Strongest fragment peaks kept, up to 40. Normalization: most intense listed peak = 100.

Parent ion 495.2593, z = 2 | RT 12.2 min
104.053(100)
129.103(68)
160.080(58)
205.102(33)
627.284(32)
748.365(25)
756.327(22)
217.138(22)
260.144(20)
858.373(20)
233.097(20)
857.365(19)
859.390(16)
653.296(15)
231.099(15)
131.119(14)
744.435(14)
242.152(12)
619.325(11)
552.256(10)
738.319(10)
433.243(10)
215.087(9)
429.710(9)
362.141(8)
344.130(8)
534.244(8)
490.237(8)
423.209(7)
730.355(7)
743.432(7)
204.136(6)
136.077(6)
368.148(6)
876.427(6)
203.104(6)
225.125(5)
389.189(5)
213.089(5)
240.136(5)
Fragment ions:
y1-H2O: 129.103
y2: 204.136
b2-NH3: 225.125
b2: 242.152
y7-H2O 2+: 429.710
y4: 433.243
y5: 619.325
y6-H2O: 730.355
y6: 748.365
y7: 876.427
Candidate peptides:
1. LQEWTQGK - firm, 99%
Calculated monoisotopic mass: 988.4978 Da; Precursor error: +6.3 ppm; Bond coverage: 5 of 7; Protein match: Leucine--tRNA ligase (leuS, A0A8S0VVF4); Residues: 831-838; Measured neutral mass: 988.504 Da; Order taken from the database: T5-Q6, G7-K8

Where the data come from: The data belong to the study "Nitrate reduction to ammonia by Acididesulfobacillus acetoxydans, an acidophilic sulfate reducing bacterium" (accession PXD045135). The biological material was derived from Acididesulfobacillus acetoxydans. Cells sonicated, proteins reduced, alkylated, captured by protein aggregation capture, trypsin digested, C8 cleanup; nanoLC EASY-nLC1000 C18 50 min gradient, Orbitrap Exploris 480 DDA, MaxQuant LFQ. Recorded for this sample: strain: DSM 29876; material: cells; medium: anoxic basal medium with glycerol and yeast extract; time: mid-exponential phase; treatment: sulfate as electron acceptor (20 mM sulfate). Proteolysis was carried out with trypsin. Spectra were acquired by HCD fragmentation; the instrument was Orbitrap Exploris 480.